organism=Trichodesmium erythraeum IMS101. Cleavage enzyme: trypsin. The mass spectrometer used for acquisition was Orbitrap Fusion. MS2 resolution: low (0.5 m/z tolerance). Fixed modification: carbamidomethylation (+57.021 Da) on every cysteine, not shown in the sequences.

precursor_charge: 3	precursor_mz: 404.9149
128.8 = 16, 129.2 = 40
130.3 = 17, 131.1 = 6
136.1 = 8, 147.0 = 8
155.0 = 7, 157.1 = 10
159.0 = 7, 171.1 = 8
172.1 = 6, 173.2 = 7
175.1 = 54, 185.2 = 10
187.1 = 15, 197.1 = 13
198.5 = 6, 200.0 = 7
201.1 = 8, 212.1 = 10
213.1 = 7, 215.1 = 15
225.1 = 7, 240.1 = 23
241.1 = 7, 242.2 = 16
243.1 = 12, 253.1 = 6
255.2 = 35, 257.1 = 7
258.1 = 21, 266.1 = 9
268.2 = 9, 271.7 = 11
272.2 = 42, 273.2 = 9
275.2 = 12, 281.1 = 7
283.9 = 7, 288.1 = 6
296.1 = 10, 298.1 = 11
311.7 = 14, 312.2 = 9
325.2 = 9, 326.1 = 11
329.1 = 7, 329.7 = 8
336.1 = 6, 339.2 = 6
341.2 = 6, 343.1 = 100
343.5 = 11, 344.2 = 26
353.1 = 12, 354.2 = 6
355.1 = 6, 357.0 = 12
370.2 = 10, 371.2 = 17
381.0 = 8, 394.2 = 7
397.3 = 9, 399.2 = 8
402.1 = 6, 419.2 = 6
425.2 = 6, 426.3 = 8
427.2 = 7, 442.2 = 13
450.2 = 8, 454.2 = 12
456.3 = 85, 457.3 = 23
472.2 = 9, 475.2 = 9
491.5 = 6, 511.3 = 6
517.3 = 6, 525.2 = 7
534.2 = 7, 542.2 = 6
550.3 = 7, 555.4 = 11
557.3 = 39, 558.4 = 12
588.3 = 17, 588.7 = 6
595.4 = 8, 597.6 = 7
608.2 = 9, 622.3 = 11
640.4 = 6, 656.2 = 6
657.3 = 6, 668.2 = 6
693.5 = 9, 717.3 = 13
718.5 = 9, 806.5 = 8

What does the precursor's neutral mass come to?
(m/z − 1.00728) × 3 = 1211.723 Da.

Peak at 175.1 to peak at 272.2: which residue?
The step is 97.1; proline (P) has residue mass 97.1 and matches it.

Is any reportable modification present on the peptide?
No, none.

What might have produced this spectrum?
IKELATTLAPR
Posterior probability: 99%
Other candidates: none

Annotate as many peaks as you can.
157.1 → y1-18
175.1 → y1
225.1 → b2-17
242.2 → b2
272.2 → y2
326.1 → y3-17
329.7 → y6^2
343.1 → y3
371.2 → b3
456.3 → y4
457.3 → y4 isotope
550.3 → y10^2
555.4 → b5
557.3 → y5
558.4 → y5 isotope

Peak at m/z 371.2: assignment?
Ion b3 is the peak at m/z 371.2: the first 3 residues (IKE), charge 1+.

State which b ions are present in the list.
b2, b3 and b5.